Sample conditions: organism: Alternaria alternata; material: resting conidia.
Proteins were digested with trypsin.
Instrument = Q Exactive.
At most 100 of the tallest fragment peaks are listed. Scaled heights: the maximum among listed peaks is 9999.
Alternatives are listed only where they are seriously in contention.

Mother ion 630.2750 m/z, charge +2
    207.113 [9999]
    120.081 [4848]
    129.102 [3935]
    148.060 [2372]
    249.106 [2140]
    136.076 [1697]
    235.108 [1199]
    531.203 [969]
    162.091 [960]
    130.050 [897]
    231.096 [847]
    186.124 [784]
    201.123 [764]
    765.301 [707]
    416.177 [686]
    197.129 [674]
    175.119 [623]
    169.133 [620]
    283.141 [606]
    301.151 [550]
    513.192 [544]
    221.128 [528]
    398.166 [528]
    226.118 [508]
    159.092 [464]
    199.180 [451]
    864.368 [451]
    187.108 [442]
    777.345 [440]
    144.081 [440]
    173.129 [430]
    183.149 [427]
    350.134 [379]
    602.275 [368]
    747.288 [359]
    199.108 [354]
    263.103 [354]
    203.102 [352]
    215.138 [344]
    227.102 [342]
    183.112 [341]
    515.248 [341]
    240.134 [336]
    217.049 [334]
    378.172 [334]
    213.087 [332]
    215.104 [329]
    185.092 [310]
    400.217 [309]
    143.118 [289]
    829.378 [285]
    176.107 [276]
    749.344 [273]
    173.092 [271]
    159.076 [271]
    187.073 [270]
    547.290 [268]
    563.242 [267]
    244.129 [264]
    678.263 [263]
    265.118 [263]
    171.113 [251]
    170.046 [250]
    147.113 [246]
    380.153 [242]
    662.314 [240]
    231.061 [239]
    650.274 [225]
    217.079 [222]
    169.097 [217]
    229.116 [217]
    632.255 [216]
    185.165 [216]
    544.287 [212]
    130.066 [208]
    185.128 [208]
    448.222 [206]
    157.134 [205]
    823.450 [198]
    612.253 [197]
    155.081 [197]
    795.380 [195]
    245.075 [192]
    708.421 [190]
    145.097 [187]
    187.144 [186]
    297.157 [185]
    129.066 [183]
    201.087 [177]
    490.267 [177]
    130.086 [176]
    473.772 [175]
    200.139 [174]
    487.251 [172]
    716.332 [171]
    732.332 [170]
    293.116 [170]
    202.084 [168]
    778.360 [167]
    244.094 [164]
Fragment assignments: 148.060 y1 | 249.106 y2 | 795.380 y7 | 235.108 b2 | 350.134 b3 | 650.274 b6 | 765.301 b7 | 864.368 b8 | 130.050 y1-H2O | 231.096 y2-H2O | 378.172 y3-H2O | 778.360 y7-NH3 | 632.255 b6-H2O | 747.288 b7-H2O | 207.113 a2 | 186.124 internal-GK | 187.108 internal-DV-CO | 215.104 internal-DV | 231.061 internal-DD | 244.129 internal-KD | 263.103 internal-FD | 301.151 internal-DGK | 400.217 internal-GKDV | 416.177 internal-DDGK | 120.081 immonium F
Plausible peptides: {"SFDDGKDVFTE": "99%"}
Mods: none; Chemical formula: C55H78N12O22; Precursor mass error: +0.1 ppm; Intensity explained: 50%; Neutral mass: 1258.535 Da; Specificity: one end was not made by the enzyme; Stretches of unproven order: S1-F2, G5-K6